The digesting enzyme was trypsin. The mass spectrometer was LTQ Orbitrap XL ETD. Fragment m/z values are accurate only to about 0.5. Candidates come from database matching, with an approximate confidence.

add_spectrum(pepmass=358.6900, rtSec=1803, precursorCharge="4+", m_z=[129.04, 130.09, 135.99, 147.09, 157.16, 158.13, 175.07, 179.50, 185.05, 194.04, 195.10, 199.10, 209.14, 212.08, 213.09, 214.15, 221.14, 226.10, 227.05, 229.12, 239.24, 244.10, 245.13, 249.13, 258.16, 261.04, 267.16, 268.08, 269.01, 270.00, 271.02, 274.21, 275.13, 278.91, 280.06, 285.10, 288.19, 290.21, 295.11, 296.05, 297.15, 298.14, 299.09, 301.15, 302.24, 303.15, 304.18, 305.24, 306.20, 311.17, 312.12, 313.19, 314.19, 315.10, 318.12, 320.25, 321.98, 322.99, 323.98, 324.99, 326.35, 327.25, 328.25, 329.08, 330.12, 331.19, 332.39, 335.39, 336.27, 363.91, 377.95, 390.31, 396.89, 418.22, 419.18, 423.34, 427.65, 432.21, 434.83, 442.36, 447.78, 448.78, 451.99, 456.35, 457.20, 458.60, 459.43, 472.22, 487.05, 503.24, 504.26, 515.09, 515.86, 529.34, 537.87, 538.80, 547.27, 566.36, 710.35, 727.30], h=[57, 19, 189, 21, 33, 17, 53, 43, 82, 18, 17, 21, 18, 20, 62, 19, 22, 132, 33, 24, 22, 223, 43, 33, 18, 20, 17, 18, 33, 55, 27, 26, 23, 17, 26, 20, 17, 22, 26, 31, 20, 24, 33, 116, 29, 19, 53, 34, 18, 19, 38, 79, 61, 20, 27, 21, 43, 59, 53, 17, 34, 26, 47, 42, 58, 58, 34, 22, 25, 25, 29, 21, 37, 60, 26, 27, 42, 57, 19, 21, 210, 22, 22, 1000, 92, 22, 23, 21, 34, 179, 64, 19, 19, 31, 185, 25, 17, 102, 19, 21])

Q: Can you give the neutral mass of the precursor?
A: By the relation M = (m/z − 1.00728) × 4, M is 1430.731 Da.

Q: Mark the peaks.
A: y1 +K = 147.09 | y2 +P = 244.10 | y3 +G = 301.15 | b2 +AL = 185.05 | b3 +K = 313.19 | b8 2+ = 456.35 | b9 2+ +Y = 537.87 | b10 2+ +G = 566.36 | y2-H2O = 226.10 | y5-H2O = 503.24 | Y immonium = 135.99

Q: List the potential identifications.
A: ALKEHFQGYGGPK
ID confidence: 99%
Alternatives: none

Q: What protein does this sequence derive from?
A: Importin N-terminal domain-containing protein (TCDM_07317, V5BAA2), residues 249 to 261.

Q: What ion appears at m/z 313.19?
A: Peak m/z 313.19 -> b3: the first 3 residues (ALK), charge 1+.

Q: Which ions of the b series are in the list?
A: b2, b3, b8, b9 and b10.